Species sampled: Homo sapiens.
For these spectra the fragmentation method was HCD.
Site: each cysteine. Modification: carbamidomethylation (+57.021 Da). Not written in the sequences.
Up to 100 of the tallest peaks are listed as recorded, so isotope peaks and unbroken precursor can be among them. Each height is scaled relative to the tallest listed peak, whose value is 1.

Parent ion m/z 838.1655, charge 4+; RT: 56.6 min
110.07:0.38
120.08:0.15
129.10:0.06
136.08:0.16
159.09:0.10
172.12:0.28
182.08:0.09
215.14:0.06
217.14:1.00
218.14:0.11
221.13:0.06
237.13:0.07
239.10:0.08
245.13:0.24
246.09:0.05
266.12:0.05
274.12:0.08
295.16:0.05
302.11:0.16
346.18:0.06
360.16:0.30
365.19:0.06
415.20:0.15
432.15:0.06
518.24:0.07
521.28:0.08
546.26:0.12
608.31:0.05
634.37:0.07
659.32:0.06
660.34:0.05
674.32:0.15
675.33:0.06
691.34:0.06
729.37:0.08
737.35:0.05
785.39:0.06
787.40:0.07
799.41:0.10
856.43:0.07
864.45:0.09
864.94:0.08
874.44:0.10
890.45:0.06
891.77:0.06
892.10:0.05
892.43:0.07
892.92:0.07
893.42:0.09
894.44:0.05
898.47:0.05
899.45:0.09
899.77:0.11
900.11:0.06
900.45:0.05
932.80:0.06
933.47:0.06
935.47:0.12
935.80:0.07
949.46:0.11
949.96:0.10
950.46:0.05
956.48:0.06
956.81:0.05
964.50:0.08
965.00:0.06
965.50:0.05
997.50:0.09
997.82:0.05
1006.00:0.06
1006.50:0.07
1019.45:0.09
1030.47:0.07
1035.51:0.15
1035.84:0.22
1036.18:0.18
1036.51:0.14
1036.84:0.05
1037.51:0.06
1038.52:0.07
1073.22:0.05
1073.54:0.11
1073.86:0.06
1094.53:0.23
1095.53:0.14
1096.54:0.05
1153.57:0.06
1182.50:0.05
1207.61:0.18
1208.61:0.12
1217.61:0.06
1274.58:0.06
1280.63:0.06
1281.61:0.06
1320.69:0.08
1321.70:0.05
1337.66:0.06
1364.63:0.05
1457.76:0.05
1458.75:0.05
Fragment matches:
y1: 182.08
y2: 239.10
y7: 674.32
y8: 787.40
y9: 874.44
y11: 1094.53
y12: 1207.61
y13: 1320.69
y14: 1457.76
y14++: 729.37
y17++: 864.45
y19++: 964.50
y28+++: 1035.51
b2: 245.13
b3: 360.16
b5: 659.32
b10: 1274.58
y9-H2O: 856.43
a2: 217.14
internal VH: 237.13
internal GAH: 266.12
internal DW-CO: 274.12
internal DW: 302.11
internal GAHV: 365.19
internal LDW: 415.20
imm. H: 110.07
imm. F: 120.08
imm. Y: 136.08
imm. W: 159.09
a2 13C: 218.14
y7 13C: 675.33
y17++ 13C: 864.94
y19++ 13C: 965.00
y19++ 13C2: 965.50
y28+++ 13C: 1035.84
y28+++ 13C2: 1036.18
y28+++ 13C3: 1036.51
y11 13C: 1095.53
y12 13C: 1208.61
y13 13C: 1321.70
Peptide call: MLDWLQEKDDFSLGNVHLIGYSLGAHVAGY isolated at M+1 (fairly high)
PTMs: none
Elemental formula: C153H226N38O45S
Calculated monoisotopic mass: 3347.6285 Da
Species: Homo sapiens
Precursor neutral mass: 3348.633 Da (M+1 peak)
Order taken from the database: M1-L2, W4-L5, Q6-D10, S12-L13, G14-V16, G20-Y21, G24-A28